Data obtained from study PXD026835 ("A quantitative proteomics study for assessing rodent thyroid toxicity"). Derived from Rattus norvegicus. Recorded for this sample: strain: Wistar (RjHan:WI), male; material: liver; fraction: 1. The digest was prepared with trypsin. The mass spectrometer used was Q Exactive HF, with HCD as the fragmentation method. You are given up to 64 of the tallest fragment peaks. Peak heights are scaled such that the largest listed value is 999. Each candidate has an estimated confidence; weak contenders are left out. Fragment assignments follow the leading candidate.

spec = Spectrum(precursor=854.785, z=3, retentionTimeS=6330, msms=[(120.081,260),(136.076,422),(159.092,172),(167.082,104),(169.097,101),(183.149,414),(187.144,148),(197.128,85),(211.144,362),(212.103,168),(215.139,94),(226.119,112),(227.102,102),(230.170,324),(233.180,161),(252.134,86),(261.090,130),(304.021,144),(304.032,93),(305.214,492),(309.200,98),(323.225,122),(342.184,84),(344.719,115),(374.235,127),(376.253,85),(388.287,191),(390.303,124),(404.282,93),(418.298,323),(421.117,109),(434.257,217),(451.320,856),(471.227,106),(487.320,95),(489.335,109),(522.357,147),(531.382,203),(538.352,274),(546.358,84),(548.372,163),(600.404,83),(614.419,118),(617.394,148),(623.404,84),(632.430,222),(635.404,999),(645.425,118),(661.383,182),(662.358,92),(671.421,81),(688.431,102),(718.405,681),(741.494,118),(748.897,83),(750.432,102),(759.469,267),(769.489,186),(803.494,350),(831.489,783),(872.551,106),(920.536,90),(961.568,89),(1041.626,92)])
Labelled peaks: {"y1 +K(tmtpro)": 451.320, "y2 +S": 538.352, "y3 +P": 635.404, "y4 +D": 750.432, "b1 +(tmtpro)-E": 434.257, "b3 +LN": 661.383, "b4 +G": 718.405, "b5 +L": 831.489, "b7 +PI": 1041.626, "y3-H2O": 617.394, "y3-H2O²⁺": 309.200, "a5": 803.494, "internal-PIM": 342.184, "internal-PIME": 471.227, "F immonium": 120.081, "Y immonium": 136.076, "tag ion": 305.214}
Candidate peptides: {"(tmtpro)-ELNGLPIMESNYFDPSK(tmtpro)": "99%"}
Calculated mass: 2561.3333 Da
Matched intensity: 48%
Cleavages seen: 9 of 16
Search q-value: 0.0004
From protein: NADH dehydrogenase [ubiquinone] 1 beta subcomplex subunit 11, mitochondrial (Ndufb11, A6JZT7)
Protein positions: 128-144
Organism: Rattus norvegicus
Observed mass: 2561.333 Da
Order not shown by the fragments: L2-N3, P6-I7, M8-F13